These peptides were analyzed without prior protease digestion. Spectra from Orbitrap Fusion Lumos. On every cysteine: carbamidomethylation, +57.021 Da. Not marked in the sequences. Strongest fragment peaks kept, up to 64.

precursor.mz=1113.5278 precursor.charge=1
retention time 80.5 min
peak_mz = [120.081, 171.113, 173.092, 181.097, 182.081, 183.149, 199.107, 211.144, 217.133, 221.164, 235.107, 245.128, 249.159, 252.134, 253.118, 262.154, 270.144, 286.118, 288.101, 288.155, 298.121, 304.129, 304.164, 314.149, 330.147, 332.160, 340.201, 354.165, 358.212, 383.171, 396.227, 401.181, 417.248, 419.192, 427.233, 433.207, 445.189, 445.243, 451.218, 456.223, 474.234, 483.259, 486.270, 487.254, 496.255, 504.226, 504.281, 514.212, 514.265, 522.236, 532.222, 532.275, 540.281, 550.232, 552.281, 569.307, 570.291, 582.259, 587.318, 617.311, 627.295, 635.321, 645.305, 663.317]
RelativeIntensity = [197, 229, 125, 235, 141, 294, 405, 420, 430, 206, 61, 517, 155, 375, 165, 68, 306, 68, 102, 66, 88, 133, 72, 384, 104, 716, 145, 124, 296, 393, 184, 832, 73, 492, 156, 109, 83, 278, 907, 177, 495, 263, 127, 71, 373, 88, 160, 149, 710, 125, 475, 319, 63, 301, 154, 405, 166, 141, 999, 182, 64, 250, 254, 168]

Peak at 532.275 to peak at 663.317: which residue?
The separation is 131.042, consistent with methionine (M) at residue mass 131.040.

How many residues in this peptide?
10 amino acid residues.

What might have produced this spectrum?
  LPFSSMPTAY: almost certain

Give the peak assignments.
{"451.22": "y_4+", "401.18": "int(MPTA)", "332.16": "int(PFS)", "514.27": "b_5-H2O+", "419.19": "int(PFSS)", "211.14": "b_2+", "314.15": "int(PFS-H2O)", "252.13": "int(PTA-H2O)", "532.28": "b_5+", "270.14": "int(PTA)", "550.23": "int(PFSSM)", "358.21": "b_3+", "183.15": "a_2+", "445.24": "b_4+", "645.31": "b_6-H2O+", "635.32": "a_6+", "120.08": "F immonium", "663.32": "b_6+", "253.12": "y_2+", "504.28": "a_5+", "182.08": "y_1+", "582.26": "y_5+", "354.17": "y_3+", "433.21": "y_4-H2O+", "330.15": "int(MPT)", "417.25": "a_4+", "235.11": "y_2-H2O+"}